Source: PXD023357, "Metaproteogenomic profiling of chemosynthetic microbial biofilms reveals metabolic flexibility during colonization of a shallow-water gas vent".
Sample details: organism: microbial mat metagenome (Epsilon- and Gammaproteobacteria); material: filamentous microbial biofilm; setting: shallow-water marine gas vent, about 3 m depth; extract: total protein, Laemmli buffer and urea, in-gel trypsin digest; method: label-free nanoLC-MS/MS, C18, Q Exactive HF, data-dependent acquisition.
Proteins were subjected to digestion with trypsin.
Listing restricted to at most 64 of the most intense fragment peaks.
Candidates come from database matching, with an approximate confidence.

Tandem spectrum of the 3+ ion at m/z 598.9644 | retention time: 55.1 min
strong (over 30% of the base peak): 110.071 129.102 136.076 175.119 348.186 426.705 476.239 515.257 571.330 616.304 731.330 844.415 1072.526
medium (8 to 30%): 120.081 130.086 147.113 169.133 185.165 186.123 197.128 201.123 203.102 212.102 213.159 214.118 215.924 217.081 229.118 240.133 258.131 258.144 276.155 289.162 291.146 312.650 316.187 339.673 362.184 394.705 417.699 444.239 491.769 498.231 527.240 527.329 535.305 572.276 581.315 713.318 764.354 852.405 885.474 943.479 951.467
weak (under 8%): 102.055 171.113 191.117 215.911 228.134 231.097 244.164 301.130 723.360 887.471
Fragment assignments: 175.12 is y1+, 289.16 is y2+, 515.26 is y4+, 258.13 is y4++, 616.30 is y5+, 731.33 is y6+, 844.42 is y7+, 943.48 is y8+, 1072.53 is y9+, 527.24 is b4+, 312.65 is b5++, 723.36 is b6+, 362.18 is b6++, 852.41 is b7+, 426.71 is b7++, 951.47 is b8+, 476.24 is b8++, 498.23 is y4-NH3+, 713.32 is y6-H2O+, 417.70 is b7-H2O++, 887.47 is b8-CH4SO+, 169.13 is int(PV-CO), 185.17 is int(VI-CO), 197.13 is int(PV), 201.12 is int(VE-CO), 212.10 is int(NP), 213.16 is int(VI), 217.08 is int(DT), 229.12 is int(VE), 102.06 is immonium E, 110.07 is immonium H
Assignment: KM[+15.9949]HNPVEVIDTPENR, 0.99
Chemical formula: C75H123N23O26S
Theoretical neutral mass: 1793.8730 Da
Mass error: -0.9 ppm
Matched intensity: 56%
Measured neutral mass: 1793.871 Da
Residues the ladder does not order: K1-N4, P12-E13